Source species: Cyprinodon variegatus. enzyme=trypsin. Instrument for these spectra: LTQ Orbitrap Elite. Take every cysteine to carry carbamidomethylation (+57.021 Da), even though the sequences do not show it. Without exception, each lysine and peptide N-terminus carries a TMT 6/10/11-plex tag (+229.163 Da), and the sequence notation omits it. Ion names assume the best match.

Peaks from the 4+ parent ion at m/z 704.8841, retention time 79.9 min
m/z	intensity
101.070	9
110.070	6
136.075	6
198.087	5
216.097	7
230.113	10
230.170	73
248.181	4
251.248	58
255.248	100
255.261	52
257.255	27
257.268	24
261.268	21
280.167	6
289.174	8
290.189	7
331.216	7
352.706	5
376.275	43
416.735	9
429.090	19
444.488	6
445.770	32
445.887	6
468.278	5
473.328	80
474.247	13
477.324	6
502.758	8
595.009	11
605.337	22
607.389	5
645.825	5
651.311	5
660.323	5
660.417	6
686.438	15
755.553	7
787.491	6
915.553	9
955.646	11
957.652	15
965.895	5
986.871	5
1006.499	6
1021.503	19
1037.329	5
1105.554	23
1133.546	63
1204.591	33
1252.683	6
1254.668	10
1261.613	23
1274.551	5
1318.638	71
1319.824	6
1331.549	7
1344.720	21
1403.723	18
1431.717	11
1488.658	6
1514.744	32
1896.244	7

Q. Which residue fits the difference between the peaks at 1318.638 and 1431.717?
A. The two peaks differ by 113.079; this matches leucine or isoleucine (L/I), residue mass 113.084.

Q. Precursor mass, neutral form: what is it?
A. 2815.507 Da, calculated as (m/z − 1.00728) × 4.

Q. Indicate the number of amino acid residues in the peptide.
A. Length: 23 residues.

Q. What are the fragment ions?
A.
101.070 Q immonium
110.070 H immonium
230.113 int(GAT)
230.170 cleaved tag
352.706 b4 2+
376.275 y1
416.735 b5 2+
468.278 b2
473.328 y2
474.247 b6 2+
502.758 b7 2+
605.337 b3
651.311 b11-NH3 2+
686.438 y4
787.491 y5
915.553 y7
1105.554 a8
1133.546 b8
1204.591 b9
1261.613 b10
1318.638 b11
1403.723 a12
1431.717 b12
1514.744 b13-H2O

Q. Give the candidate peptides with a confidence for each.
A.
#1 HTHVQDGEAGGITQQIGATNVPK | 99%

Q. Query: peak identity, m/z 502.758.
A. The identity of the m/z 502.758 peak is b7 2+: the first 7 residues (HTHVQDG), charge 2+.

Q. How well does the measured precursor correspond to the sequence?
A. m/z calculated: 704.8818. Resulting error: +3.2 ppm.

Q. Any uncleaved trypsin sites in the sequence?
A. Missed sites: 0.